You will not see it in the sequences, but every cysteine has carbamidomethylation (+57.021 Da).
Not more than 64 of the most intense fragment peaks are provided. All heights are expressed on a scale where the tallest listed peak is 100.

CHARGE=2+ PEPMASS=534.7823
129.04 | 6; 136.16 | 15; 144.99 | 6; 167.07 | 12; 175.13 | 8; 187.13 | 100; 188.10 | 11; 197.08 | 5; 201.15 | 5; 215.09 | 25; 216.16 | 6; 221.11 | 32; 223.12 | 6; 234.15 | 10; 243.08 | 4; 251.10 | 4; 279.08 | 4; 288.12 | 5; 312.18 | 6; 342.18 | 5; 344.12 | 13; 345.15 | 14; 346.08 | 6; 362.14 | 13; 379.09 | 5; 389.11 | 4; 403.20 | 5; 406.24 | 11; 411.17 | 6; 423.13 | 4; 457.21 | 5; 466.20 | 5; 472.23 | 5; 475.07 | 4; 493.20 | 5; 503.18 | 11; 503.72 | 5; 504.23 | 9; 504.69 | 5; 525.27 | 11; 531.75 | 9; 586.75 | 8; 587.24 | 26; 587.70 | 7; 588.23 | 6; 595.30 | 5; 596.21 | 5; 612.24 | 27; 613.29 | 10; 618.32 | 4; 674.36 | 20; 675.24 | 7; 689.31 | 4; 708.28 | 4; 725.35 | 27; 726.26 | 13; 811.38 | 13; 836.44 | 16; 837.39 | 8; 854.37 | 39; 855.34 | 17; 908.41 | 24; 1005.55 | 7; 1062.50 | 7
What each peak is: 234.15 = y2 +SK; 362.14 = y3 +Q; 525.27 = y4 +Y; 612.24 = y5 +S; 725.35 = y6 +L; 854.37 = y7 +E; 215.09 = b2 +TL; 344.12 = b3 +E; 457.21 = b4 +L; 129.04 = y1-H2O; 345.15 = y3-NH3; 595.30 = y5-NH3; 708.28 = y6-NH3; 836.44 = y7-H2O; 197.08 = b2-H2O; 689.31 = b6-H2O; 187.13 = a2; 136.16 = Y immonium; 613.29 = y5 isotope; 726.26 = y6 isotope; 855.34 = y7 isotope
Possible identities: {"TLELSYQSK": "99%"}
Modified residues: none | Molecular formula: C47H77N11O17 | Monoisotopic mass: 1067.5499 Da | Mass error: +0.1 ppm | Intensity explained: 52% | Cleavages seen: 6 of 8 | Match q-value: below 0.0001 | Source protein: Threonine synthase (Tery_0140, Q11A39) | Protein's organism: Trichodesmium erythraeum | Neutral mass: 1067.550 Da

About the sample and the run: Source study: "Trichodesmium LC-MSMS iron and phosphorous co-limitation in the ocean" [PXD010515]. Species sampled: Trichodesmium erythraeum IMS101. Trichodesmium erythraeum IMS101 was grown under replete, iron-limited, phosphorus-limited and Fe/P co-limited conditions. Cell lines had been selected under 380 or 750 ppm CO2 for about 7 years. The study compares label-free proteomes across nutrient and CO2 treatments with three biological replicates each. Proteolytic enzyme: trypsin. Acquisition instrument: Orbitrap Fusion. Expect fragment mass errors of up to 0.5 m/z.